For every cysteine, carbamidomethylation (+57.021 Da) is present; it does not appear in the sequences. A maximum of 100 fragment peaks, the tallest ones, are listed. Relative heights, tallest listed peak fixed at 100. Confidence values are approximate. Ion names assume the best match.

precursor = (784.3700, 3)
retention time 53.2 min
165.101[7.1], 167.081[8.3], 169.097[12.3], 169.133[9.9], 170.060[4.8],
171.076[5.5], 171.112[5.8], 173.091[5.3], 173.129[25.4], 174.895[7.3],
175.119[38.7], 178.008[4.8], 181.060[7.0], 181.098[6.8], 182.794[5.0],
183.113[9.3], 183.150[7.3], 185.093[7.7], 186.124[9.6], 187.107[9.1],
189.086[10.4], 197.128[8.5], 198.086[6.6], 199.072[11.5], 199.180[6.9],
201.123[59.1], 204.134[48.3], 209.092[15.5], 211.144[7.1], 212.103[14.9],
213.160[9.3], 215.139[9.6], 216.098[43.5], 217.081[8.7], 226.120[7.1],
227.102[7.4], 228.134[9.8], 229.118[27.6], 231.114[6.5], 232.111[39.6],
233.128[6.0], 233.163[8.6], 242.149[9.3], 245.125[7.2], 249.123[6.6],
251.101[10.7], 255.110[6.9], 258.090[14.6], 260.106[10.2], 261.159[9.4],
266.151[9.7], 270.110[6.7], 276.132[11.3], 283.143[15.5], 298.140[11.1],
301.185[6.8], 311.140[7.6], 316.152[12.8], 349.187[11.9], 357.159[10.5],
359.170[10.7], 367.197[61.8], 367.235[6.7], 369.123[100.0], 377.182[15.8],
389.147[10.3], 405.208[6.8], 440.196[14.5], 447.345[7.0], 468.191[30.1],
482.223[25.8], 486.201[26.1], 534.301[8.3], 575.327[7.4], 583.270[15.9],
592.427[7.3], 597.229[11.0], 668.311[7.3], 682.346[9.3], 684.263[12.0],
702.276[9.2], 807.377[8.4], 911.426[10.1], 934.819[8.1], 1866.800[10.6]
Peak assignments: 204.134: y2 +GK, 367.197: y3 +Y, 482.223: y4 +D, 583.270: y5 +T, 682.346: y6 +V, 227.102: b2 +EP, 486.201: b4 +CV, 702.276: b6 +ES, 186.124: y2-H2O, 187.107: y2-NH3, 349.187: y3-H2O, 209.092: b2-H2O, 369.123: b3-H2O, 468.191: b4-H2O, 597.229: b5-H2O, 684.263: b6-H2O, 298.140: int. VES-H2O, 316.152: int. VES, 357.159: int. PCV, 359.170: int. FQT-H2O, 377.182: int. FQT, 389.147: int. CVE
Shortlist: {"EPCVESLVSQYFQTVTDYGK with an M+1 precursor": "90%"}
PTMs: only the fixed ones
Molecular formula: C104H156N24O36S
Calculated mass: 2349.0835 Da
Bond coverage: 8 of 19
Organism: Homo sapiens
Order taken from the database: E1-P2, C3-V4, E5-S6, L7-T14, G19-K20

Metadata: Source organism: Homo sapiens. For digestion, trypsin was used. Note that fragmentation was by HCD.